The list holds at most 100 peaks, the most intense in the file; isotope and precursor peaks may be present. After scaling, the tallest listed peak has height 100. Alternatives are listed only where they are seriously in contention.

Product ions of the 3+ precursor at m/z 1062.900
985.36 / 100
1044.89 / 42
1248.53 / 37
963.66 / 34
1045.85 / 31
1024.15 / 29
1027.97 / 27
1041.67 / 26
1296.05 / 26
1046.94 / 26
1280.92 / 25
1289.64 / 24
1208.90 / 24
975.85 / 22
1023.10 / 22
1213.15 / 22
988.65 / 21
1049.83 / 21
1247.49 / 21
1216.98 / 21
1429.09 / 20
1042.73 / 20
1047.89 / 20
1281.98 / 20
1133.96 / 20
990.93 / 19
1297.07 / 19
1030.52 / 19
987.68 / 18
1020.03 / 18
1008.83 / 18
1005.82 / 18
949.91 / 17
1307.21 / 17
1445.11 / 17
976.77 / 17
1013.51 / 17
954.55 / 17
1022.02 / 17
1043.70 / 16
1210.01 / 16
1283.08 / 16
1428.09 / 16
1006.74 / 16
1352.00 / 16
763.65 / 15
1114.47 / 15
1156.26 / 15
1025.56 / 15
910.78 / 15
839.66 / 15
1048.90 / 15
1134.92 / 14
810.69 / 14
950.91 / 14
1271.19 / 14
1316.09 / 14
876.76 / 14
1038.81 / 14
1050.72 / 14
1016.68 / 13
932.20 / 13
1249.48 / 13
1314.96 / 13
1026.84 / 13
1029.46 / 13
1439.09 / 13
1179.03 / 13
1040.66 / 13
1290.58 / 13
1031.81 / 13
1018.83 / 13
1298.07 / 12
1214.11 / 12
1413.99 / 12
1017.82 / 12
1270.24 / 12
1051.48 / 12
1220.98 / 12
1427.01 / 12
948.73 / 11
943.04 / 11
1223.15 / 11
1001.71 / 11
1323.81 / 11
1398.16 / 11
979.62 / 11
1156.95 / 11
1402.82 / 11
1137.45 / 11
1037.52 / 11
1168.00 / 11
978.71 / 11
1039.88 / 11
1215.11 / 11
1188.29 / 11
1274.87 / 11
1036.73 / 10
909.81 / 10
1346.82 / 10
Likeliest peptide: FSPPLTIKPQQLQQAASAFSAVLDWDLSK
Confidence: good, 90%
Modified residues: none
Theoretical neutral mass: 3185.6761 Da
Cleavages seen: 7 of 28
Protein: Ornithine aminotransferase (SELMODRAFT_169863, D8RBC1)
Protein's organism: Selaginella moellendorffii
Neutral mass: 3185.678 Da
Ions assigned: y6 = 763.65, y7 = 876.76, y10 = 1133.96, y11 = 1280.92, y12 = 1352.00, y13 = 1439.09, y27+++ = 985.36, b19++ = 1027.97, b23++ = 1213.15, y8 or y18++ = 975.85, y10 M+1 = 1134.92, y11 M+1 = 1281.98

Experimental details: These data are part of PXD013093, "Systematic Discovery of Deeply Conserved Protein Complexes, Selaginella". The sample analysed here came from Selaginella moellendorffii. Recorded for this sample: run type: fraction series; material: green tissue; extract: native protein extract, size exclusion chromatography; fraction: SEC fraction 23. The digestion used trypsin. Spectrometer: Orbitrap Fusion Lumos. Fragment masses are of low resolution, good to about 0.5 m/z.